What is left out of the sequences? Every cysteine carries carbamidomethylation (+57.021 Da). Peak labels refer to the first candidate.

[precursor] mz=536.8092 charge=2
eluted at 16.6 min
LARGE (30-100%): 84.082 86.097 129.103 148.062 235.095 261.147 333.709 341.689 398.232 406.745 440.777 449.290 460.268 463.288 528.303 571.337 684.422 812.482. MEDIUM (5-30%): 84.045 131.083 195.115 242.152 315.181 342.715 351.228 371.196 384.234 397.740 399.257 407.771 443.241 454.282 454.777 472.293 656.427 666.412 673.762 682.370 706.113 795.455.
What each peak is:
84.045 → immonium E-H2O
84.082 → immonium K-NH3
86.097 → immonium L/I
131.083 → a2
148.062 → y1
242.152 → internal LQ
261.147 → y2
315.181 → b3
333.709 → b6-H2O(2+)
342.715 → b6(2+)
371.196 → y3-H2O
397.740 → b7-H2O(2+)
398.232 → b7-NH3(2+)
406.745 → b7(2+)
443.241 → b4
454.282 → b8-H2O(2+)
454.777 → b8-NH3(2+)
463.288 → b8(2+)
528.303 → precursor-NH3(2+)
571.337 → b5
656.427 → a6
666.412 → b6-H2O
684.422 → b6
795.455 → b7-NH3
812.482 → b7
Call: SARQKLQLE (near certain)
Elemental formula: C45H81N15O15; Monoisotopic mass: 1071.6037 Da; Mass error: +0.2 ppm; Bond coverage: 6 of 8; Protein's organism: Homo sapiens; Neutral mass: 1071.604 Da

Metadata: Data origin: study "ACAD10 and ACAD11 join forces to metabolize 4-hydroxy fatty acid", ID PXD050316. This sample is of Homo sapiens origin. Conditions of this sample: material: cell lysate affinity pull-down; extract: anti-HA pull-down. Enzyme: Glu-C. Instrument: Orbitrap Fusion Lumos; fragmentation: HCD.